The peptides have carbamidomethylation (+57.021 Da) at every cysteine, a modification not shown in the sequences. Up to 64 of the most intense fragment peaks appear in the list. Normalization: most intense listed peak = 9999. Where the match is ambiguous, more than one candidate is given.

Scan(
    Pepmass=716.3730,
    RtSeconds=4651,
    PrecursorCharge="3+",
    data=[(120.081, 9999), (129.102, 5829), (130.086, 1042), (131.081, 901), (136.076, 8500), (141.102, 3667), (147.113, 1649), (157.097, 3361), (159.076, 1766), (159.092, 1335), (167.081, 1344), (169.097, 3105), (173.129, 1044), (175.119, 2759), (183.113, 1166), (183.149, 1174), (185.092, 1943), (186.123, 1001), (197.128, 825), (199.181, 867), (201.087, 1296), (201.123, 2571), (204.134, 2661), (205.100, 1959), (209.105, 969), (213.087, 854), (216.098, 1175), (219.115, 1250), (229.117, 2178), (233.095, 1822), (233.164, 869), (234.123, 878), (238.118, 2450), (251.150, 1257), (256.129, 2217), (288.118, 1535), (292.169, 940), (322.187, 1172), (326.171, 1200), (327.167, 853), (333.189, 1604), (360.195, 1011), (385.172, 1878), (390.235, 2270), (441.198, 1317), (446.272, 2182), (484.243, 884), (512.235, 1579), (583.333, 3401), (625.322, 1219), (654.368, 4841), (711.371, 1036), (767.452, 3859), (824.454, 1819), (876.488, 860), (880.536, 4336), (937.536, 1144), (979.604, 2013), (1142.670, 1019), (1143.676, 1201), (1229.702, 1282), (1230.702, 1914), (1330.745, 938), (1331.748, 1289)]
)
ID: KAPIDDALLFMDNEAISVGK, probability 0.90
Formula: C95H155N23O31S; Monoisotopic mass: 2146.0980 Da; Mass error: -0.4 ppm; Protein match: Lipoprotein, putative (TDE_2775, Q73J02)
Fragment annotation:
immonium F: 120.081
y1-H2O: 129.102
y2: 204.134
y4: 390.235
b8: 824.454
y1: 147.113
b2-NH3: 183.113
b9: 937.536
y1-NH3: 130.086
b7: 711.371
y2-H2O: 186.123
b4-NH3^2: 197.128

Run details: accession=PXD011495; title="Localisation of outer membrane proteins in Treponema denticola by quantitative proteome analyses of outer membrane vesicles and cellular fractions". The sample was sourced from Treponema denticola ATCC 35405. Experimental condition: strain: ATCC 35405. Proteins were digested with trypsin. Spectrometer: Q Exactive.